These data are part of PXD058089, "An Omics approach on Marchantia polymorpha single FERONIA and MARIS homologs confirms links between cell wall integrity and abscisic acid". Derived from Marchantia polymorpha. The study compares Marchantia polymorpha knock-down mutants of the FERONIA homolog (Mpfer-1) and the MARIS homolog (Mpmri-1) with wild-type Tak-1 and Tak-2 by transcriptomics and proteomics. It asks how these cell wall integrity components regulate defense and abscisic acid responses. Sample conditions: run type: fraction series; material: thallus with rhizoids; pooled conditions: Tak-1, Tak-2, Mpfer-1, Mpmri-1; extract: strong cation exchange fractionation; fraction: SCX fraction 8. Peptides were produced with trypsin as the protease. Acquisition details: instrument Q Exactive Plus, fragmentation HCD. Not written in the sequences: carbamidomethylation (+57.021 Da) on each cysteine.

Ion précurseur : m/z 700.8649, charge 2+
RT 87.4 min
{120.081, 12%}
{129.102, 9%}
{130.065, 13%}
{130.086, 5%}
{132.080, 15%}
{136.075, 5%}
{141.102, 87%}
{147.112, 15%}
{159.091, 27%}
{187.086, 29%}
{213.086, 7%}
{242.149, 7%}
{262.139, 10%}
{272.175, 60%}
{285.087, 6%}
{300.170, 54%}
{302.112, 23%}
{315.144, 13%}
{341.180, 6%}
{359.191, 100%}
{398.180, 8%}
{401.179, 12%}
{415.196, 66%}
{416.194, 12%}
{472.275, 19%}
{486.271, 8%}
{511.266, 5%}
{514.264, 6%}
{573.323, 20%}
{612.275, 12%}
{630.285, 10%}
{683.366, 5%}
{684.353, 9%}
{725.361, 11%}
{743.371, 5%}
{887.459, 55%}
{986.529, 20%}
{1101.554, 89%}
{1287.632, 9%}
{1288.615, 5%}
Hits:
1) LWDVWQTLPDK - 99%
PTMs: none
Monoisotopic mass: 1399.7136 Da
Error: +1.2 ppm
Backbone bonds with an ion: 9 of 10
Neutral mass: 1399.715 Da
Order taken from the database: W5-Q6
Peaks accounted for: y1-18 (129.102) | y1-17 (130.086) | y1 (147.112) | Imm-W (159.091) | internal PD (213.086) | y2 (262.139) | a2 (272.175) | b2 (300.170) | internal WD (302.112) | internal WQ (315.144) | y3-18 (341.180) | y3 (359.191) | internal WQT-18 (398.180) | internal WDV (401.179) | b3 (415.196) | internal WQT (416.194) | y4 (472.275) | a4 (486.271) | b4 (514.264) | y5 (573.323) | y6-18 (683.366) | y6-17 (684.353) | y7 (887.459) | y8 (986.529) | y9 (1101.554) | y10 (1287.632)